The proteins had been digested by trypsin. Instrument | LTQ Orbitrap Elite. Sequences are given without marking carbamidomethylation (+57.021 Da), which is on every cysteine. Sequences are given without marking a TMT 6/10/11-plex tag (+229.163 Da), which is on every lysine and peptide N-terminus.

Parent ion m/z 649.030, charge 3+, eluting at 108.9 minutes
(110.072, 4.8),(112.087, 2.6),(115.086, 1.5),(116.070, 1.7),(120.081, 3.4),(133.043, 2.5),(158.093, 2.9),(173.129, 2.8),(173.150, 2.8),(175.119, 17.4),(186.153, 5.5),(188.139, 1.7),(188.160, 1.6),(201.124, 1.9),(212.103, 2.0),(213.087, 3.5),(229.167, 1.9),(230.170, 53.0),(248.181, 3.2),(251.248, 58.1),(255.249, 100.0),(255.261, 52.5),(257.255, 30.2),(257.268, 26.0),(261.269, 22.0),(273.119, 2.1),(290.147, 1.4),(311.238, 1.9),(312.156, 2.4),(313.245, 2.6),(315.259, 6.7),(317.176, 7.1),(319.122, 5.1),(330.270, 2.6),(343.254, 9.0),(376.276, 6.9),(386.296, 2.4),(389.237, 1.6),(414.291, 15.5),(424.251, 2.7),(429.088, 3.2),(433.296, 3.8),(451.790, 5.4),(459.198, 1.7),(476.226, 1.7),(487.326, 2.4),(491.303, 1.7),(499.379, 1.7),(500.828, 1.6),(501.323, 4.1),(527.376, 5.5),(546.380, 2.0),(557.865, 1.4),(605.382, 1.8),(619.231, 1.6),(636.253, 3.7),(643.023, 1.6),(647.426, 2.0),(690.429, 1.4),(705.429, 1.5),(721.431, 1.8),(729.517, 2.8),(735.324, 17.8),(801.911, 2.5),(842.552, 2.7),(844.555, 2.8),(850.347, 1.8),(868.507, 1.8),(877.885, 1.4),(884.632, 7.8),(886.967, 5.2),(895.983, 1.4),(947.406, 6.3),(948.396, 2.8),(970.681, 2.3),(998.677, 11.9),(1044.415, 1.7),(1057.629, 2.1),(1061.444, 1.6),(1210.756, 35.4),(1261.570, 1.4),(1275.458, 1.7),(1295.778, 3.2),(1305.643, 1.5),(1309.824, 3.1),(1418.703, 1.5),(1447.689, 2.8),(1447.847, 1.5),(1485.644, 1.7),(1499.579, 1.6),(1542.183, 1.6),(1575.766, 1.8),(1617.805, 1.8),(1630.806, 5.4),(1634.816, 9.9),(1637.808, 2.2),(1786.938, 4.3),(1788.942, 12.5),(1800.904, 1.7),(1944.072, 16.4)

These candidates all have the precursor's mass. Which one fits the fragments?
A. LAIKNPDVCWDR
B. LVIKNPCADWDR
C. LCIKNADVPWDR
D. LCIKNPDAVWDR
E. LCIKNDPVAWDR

A: LAIKNPDVCWDR.

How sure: very high
Peak annotations:
175.119 → y1
290.147 → y2
476.226 → y3
636.253 → y4
735.324 → y5
850.347 → y6
947.406 → y7
1061.444 → y8
1418.703 → y9
801.911 → y11++
343.254 → b1
414.291 → b2
527.376 → b3
884.632 → b4
998.677 → b5
1210.756 → b7
1309.824 → b8
158.093 → y1-NH3
273.119 → y2-NH3
459.198 → y3-NH3
619.231 → y4-NH3
1044.415 → y8-NH3
315.259 → a1
386.296 → a2
499.379 → a3
970.681 → a5
643.023 → parent-H2O+++
312.156 → internal PDV
112.087 → R-NH3 immonium
133.043 → C(cam) immonium
230.170 → cleaved tag